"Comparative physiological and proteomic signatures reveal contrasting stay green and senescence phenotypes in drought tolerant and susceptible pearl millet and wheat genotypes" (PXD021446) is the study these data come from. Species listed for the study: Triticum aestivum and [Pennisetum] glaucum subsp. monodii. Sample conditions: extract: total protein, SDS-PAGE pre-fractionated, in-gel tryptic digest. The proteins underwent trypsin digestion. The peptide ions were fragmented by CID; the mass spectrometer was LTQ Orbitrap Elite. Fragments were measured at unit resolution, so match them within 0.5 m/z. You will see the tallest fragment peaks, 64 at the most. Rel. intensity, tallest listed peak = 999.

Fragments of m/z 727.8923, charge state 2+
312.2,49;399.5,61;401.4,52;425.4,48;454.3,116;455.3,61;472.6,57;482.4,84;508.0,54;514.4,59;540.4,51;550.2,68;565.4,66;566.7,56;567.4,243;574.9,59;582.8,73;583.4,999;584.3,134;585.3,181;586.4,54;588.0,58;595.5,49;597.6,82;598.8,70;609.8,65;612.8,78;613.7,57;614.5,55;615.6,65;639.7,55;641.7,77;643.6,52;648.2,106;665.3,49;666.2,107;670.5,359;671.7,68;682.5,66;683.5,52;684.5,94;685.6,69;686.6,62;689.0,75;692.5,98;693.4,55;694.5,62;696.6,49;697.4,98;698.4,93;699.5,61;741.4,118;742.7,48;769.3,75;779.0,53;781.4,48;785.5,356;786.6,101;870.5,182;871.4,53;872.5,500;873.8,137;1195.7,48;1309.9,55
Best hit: [Carbamyl]-VVETIEASPPEIK - fairly high, 90%
PTMs: carbamylation on the N-terminus; Molecular formula: C64H107N15O23; Calculated mass: 1453.7664 Da; Matched intensity: 56%; Backbone bonds with an ion: 4 of 12; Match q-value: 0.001; Observed mass: 1453.770 Da; Residues the ladder does not order: V1-I5, P9-K13
Identified fragments:
y5: 583.4
b8: 872.5
y6: 670.5
b7: 785.5
b5-H2O: 567.4
y8: 870.5
b5: 585.3
y5 M+1: 584.3
y7: 741.4
b4-H2O: 454.3
y12-H2O++: 648.2
b7 M+1: 786.6
b6-NH3: 697.4
y6 M+1: 671.7
y5-H2O: 565.4
b5 M+1: 586.4
y8 M+1: 871.4
b6-H2O: 696.6